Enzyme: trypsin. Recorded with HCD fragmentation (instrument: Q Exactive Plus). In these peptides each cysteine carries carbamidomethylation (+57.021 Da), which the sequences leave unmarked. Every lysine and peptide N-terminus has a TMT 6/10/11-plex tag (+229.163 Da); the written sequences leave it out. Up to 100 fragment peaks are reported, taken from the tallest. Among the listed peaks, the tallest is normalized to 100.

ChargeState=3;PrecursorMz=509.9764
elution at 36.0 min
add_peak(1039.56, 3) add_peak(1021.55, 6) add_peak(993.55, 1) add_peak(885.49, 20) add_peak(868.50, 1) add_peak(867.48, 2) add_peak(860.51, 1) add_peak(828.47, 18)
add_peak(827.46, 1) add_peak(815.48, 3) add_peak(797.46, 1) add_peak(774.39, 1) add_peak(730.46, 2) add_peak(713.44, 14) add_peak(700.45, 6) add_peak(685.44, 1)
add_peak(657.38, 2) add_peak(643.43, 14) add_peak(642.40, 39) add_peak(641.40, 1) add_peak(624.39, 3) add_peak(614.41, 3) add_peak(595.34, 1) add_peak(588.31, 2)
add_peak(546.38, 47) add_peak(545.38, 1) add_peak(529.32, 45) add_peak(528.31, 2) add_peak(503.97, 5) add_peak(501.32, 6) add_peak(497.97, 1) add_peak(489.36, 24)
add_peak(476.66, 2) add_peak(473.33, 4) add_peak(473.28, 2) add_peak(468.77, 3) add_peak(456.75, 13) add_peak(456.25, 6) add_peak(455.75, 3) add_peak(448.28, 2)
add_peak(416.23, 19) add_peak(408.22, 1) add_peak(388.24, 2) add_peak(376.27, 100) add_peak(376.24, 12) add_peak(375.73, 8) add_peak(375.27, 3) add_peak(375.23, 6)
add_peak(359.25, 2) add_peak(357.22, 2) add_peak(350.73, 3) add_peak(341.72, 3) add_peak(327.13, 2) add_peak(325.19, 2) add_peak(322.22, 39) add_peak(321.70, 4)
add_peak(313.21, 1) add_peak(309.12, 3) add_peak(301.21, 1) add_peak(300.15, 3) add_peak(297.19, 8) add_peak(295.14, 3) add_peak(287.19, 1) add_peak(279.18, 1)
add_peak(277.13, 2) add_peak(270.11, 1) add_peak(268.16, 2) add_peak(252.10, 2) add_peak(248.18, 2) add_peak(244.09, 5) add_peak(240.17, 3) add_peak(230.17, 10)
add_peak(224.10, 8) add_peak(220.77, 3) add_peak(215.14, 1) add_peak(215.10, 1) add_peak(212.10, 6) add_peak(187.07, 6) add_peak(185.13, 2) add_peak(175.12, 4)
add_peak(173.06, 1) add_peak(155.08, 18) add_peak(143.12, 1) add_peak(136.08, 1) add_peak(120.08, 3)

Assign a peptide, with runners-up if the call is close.
GEILADGPGIK
How sure: 0.99

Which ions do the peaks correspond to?
- 155.08: int. GP
- 173.06: int. DG
- 185.13: int. LA
- 187.07: int. AD
- 212.10: int. GPG
- 230.17: whole tag
- 244.09: int. ADG
- 268.16: int. PGI
- 270.11: int. DGP
- 287.19: b1
- 300.15: int. LAD
- 322.22: y4^2
- 325.19: int. GPGI
- 327.13: int. DGPG
- 350.73: y5^2
- 359.25: y1-NH3
- 376.27: y1
- 388.24: a2
- 416.23: b2
- 489.36: y2
- 501.32: a3
- 503.97: parent-H2O^3
- 529.32: b3
- 546.38: y3
- 614.41: a4
- 624.39: b4-H2O
- 642.40: b4
- 643.43: y4
- 685.44: a5
- 700.45: y5
- 713.44: b5
- 797.46: y6-H2O
- 815.48: y6
- 828.47: b6
- 867.48: b7-H2O
- 885.49: b7
- 1021.55: b9-H2O
- 1039.56: b9

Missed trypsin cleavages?
No, none.

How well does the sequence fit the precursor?
The calculated m/z comes out at 509.9764, for an error of 0.0 ppm.